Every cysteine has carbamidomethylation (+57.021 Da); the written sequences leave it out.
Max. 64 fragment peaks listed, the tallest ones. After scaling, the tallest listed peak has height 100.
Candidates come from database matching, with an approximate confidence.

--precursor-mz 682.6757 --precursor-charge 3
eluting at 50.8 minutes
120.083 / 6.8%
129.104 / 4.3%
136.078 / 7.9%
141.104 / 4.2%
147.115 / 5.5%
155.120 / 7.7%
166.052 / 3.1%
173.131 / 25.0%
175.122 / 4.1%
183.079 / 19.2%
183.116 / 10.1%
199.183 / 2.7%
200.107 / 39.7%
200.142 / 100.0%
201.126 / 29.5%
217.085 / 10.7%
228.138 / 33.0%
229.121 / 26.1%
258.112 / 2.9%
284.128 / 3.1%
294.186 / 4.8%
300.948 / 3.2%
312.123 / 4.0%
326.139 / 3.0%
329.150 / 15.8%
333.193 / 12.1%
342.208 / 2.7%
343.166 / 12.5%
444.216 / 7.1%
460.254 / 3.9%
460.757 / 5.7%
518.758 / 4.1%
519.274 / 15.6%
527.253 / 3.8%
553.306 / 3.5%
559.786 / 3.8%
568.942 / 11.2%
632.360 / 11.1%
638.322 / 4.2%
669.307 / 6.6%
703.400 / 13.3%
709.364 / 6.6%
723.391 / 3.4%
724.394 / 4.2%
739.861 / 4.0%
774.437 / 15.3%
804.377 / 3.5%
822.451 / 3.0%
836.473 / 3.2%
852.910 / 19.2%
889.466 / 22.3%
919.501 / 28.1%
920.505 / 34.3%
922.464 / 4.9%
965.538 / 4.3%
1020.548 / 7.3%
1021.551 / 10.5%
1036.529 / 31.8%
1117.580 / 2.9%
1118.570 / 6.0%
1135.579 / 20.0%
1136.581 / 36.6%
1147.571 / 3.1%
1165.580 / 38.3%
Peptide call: DLLPEGFTHPSSPN[+0.9840]GTFTK (confidence 75%)
Observed mass: 2045.005 Da
Fragment annotation: 147.12 -> y1; 553.31 -> y5; 518.76 -> y10++; 739.86 -> y14++; 804.38 -> y15++; 852.91 -> y16++; 568.94 -> y16+++; 229.12 -> b2; 342.21 -> b3; 129.10 -> y1-H2O; 201.13 -> a2; 120.08 -> imm(F)

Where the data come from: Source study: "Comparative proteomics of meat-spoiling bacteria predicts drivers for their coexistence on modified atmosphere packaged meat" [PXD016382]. Experimental condition: material: bacterial cells; medium: meat simulation medium; time: exponential growth phase. Protein digestion was performed with trypsin. Instrument: Q Exactive HF-X, HCD.